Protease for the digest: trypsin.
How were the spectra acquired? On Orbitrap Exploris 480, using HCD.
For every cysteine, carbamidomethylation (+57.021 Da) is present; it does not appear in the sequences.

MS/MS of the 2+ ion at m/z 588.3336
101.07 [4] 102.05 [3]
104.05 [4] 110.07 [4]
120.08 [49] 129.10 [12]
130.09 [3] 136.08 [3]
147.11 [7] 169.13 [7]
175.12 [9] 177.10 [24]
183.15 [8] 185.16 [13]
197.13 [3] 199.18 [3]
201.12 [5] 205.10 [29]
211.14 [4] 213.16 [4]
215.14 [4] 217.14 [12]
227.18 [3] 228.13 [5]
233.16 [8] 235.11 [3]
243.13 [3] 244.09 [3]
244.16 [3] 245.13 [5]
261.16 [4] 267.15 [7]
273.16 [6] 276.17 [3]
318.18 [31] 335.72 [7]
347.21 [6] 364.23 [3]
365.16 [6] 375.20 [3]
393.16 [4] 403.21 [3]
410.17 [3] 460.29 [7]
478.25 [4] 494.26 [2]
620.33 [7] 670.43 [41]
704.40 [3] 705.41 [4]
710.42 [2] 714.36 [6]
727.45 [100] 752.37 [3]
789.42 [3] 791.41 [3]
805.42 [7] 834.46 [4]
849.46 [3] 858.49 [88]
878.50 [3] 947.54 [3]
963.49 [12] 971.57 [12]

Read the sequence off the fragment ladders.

Neutral precursor mass: 1174.653 Da, from m/z 588.3336 at charge 2+.

y series, read from the C-terminus, beginning at water plus a proton (19.018):
y1 175.12: +156.10 = R
y2 276.17: +101.05 = T
y3 347.21: +71.04 = A
y4 460.29: +113.08 = L/I
y6 670.43: +210.14 = a gap that fits L/I + P (order open)
y7 727.45: +57.02 = G
y8 858.49: +131.04 = M
y9 971.57: +113.08 = L/I
From: last y ion; to: whole peptide (MH+); difference: 204.09 = a gap that fits F + G (order open)

b ladder from the N-terminus, baseline proton = 1.007:
b2 205.10: +204.09 = a gap that fits F + G (order open)
b3 318.18: +113.08 = L/I

Result: [gap 204.09]LMG[gap 210.14]LATR, incomplete where a mass is shown. Mass does not tell L from I, so L stands for either.

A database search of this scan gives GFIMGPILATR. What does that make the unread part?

204.09: GF, 204.090 by calculation
210.14: PI, 210.137 by calculation
Peptide mass: 1174.653 Da (calculated).

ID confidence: firm
Peak annotations: 727.45: y7; 858.49: y8; 120.08: immonium F; 670.43: y6; 318.18: b3; 205.10: b2; 177.10: a2; 971.57: y9; 217.14: int IM-CO; 175.12: y1; 233.16: int FI-CO; 183.15: int PI-CO; 335.72: y6^2; 460.29: y4; 347.21: y3; 245.13: int IM; 104.05: immonium M; 211.14: int PI; 261.16: int FI; 199.18: int IL-CO; 227.18: int IL; 276.17: y2; 364.23: y7^2; 710.42: y7-NH3